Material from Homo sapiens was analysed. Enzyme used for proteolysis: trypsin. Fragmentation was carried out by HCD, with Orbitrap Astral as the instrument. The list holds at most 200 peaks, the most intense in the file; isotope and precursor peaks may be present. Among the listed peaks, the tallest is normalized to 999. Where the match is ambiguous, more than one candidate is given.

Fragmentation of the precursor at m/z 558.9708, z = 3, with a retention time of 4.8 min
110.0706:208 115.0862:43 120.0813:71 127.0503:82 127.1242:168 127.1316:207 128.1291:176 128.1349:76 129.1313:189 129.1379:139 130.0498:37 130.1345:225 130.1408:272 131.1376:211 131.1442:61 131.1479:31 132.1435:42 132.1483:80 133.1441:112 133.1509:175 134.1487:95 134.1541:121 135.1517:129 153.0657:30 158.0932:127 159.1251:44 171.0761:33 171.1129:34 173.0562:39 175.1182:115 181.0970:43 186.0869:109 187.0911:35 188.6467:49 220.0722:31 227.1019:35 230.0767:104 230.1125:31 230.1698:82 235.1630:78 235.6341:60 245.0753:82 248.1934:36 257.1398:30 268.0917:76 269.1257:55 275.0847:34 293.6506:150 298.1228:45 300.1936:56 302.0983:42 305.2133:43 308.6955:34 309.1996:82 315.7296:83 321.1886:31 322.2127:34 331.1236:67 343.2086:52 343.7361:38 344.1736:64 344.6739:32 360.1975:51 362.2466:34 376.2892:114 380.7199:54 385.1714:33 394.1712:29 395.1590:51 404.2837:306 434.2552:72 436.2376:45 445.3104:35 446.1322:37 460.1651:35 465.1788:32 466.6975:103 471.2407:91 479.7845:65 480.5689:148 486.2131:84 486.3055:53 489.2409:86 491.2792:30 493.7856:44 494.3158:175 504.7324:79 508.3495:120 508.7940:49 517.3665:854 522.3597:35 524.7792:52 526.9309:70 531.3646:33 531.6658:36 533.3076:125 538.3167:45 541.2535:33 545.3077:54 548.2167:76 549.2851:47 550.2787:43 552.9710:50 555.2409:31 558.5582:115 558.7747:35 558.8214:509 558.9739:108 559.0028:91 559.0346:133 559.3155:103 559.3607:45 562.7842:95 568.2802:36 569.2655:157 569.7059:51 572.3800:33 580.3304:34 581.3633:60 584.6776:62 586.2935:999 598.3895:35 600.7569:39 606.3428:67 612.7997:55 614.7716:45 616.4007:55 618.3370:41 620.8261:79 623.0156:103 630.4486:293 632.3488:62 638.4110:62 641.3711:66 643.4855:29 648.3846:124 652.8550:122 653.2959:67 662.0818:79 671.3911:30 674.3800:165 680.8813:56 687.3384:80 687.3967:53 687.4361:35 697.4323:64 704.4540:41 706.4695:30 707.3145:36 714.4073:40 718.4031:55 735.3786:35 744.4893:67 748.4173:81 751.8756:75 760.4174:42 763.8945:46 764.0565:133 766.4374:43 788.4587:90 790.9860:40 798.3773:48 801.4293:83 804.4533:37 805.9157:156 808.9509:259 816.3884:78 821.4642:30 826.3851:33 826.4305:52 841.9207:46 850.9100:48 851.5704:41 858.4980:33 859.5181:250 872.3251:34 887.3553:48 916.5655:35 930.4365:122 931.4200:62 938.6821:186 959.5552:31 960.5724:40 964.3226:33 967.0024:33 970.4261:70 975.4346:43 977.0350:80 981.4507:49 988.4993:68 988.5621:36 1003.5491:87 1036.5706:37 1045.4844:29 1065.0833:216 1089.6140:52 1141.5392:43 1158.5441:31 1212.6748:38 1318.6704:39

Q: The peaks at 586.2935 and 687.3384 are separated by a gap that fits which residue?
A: Measured gap 101.0449 versus residue mass 101.0477: a match to threonine (T).

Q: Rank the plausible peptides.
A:
1. [TMTpro]-VLIGGDETPEGQR, almost certain

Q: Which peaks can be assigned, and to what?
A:
175.12: y1 +R
360.20: y3 +GQ
489.24: y4 +E
586.29: y5 +P
293.65: y5^2+
687.34: y6 +T
344.17: y6^2+
816.39: y7 +E
931.42: y8 +D
1158.54: y11 +IGG
404.28: b1 +[TMTpro]-V
517.37: b2 +L
630.45: b3 +I
744.49: b5 +GG
859.52: b6 +D
988.56: b7 +E
1089.61: b8 +T
158.09: y1-17
568.28: y5-18
569.27: y5-17
798.38: y7-18
970.43: y9-18
486.21: y9-17^2+
376.29: a1
960.57: a7
552.97: precursor-18^3+
558.97: precursor^3+
230.08: internal GGD
302.10: internal GDE
385.17: internal TPEG
305.21: intact tag
127.12: reporter
127.13: reporter
128.13: reporter
128.13: reporter
129.13: reporter
129.14: reporter
130.13: reporter
130.14: reporter
131.14: reporter
131.14: reporter
131.15: reporter
132.14: reporter
132.15: reporter
133.14: reporter
133.15: reporter
134.15: reporter
134.15: reporter
135.15: reporter
344.67: y6^2+ iso1

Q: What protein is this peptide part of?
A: UDP-glucose 6-dehydrogenase (UGDH, O60701), residues 178 to 190.

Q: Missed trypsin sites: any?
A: Zero missed sites.

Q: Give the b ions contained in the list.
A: b1, b2, b3, b5, b6, b7 and b8.